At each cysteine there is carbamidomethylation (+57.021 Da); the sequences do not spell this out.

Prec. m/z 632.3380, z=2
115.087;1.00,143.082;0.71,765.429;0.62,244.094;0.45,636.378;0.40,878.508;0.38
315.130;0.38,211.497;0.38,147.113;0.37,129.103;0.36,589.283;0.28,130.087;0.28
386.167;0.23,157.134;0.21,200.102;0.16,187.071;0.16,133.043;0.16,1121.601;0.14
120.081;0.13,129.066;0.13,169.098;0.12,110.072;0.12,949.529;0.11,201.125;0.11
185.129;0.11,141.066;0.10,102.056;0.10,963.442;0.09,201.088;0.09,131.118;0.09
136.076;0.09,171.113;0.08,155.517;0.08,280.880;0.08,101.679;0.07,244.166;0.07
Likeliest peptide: AAGDAIEGYIRK [0.99]
Elemental formula: C55H90N16O18
Precursor mass error: -0.4 ppm
Share of listed intensity explained: 76%
Bonds covered: 7 of 11
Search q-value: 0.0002
Source protein: Potassium binding protein Kbp (lysM, Q0KCT9)
Residues: 42-53
Species: Cupriavidus necator
Residues the ladder does not order: G8-R11
What each peak is: 102.056 [imm(E)]; 115.087 [a2]; 129.066 [internal-AG]; 129.103 [y1-H2O]; 130.087 [y1-NH3]; 136.076 [imm(Y)]; 143.082 [b2]; 147.113 [y1]; 157.134 [internal-AI-CO]; 185.129 [internal-AI]; 187.071 [internal-DA]; 200.102 [b3]; 244.094 [internal-AGD]; 315.130 [b4]; 386.167 [b5]; 636.378 [y5]; 765.429 [y6]; 878.508 [y7]; 949.529 [y8]; 1121.601 [y10]

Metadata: Sample from Cupriavidus necator H16. Promoter pull-down assays with crude protein extracts of a Ralstonia eutropha (Cupriavidus necator) H16-derived PHA copolymer-producing strain were used to find putative transcriptional regulators of the phasin gene phaP1 and the depolymerase genes phaZ3 and phaZ5. Extracts came from the growth phase (24 h, basal PHA) and the PHA-accumulation phase (72 h) on canola oil. Experimental condition: strain: Re2058/pCB113 (derived from H16); material: promoter pull-down eluate from crude protein extract; medium: mineral salts medium with canola oil and urea; treatment: promoter DNA pull-down. Proteolytic enzyme: trypsin. MS used: Q Exactive HF. Note that fragments of known charge are reported as if singly charged.